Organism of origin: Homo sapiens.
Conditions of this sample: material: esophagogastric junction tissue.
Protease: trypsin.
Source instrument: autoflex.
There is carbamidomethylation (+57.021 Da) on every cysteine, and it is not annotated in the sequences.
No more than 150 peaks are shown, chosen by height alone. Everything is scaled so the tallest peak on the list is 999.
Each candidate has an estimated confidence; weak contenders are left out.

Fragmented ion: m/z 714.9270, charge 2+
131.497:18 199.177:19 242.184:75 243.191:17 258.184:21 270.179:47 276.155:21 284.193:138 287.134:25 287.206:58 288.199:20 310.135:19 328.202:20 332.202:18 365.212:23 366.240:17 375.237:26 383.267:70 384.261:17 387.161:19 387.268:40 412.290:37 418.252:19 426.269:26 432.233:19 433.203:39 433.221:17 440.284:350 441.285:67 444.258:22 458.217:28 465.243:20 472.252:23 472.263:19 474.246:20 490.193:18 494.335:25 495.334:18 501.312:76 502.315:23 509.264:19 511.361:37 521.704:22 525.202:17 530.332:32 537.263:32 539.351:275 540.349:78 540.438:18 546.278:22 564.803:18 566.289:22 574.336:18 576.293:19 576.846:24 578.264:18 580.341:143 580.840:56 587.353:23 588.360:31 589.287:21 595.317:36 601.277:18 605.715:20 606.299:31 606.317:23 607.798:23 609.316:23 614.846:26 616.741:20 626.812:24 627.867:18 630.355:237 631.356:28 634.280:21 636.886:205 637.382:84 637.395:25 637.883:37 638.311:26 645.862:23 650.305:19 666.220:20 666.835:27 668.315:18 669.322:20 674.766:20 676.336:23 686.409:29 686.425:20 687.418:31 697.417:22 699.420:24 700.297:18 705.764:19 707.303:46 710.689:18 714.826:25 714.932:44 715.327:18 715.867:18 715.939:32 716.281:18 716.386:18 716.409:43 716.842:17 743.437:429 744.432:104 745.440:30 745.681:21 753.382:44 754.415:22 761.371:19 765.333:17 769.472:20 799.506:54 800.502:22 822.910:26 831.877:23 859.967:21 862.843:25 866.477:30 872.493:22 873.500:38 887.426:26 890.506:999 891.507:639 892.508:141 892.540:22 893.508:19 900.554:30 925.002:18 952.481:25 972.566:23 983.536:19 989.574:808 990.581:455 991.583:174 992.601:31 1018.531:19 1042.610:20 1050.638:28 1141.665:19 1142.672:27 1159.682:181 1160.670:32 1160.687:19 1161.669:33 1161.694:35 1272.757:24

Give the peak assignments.
288.199: y2, 387.268: y3, 501.312: y4, 630.355: y5, 743.437: y6, 890.506: y7, 989.574: y8, 1159.682: y9, 580.341: y9²⁺, 1272.757: y10, 636.886: y10²⁺, 270.179: b3, 440.284: b4, 539.351: b5, 686.425: b6, 799.506: b7, 1141.665: b10, 627.867: b11²⁺, 872.493: y7-H2O, 972.566: y8-NH3, 1142.672: y9-NH3, 242.184: a3, 412.290: a4, 511.361: a5, 714.932: precursor²⁺, 530.332: int. LK(ac)VF, 441.285: b4+i, 502.315: y4+i, 540.349: b5+i, 580.840: y9²⁺+i, 631.356: y5+i, 800.502: b7+i, 891.507: y7+i, 892.508: y7+2i, 893.508: y7+3i, 990.581: y8+i, 991.583: y8+2i, 1160.687: y9+i

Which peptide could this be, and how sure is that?
GVLK(ac)VFLENVIR
Conf.: probable
Alternatives: none close

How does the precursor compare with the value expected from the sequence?
The calculated m/z is 714.9323, so the error is -7.4 ppm.

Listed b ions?
b3, b4, b5, b6, b7, b10 and b11.

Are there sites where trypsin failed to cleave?
None.

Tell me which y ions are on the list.
y2, y3, y4, y5, y6, y7, y8, y9 and y10.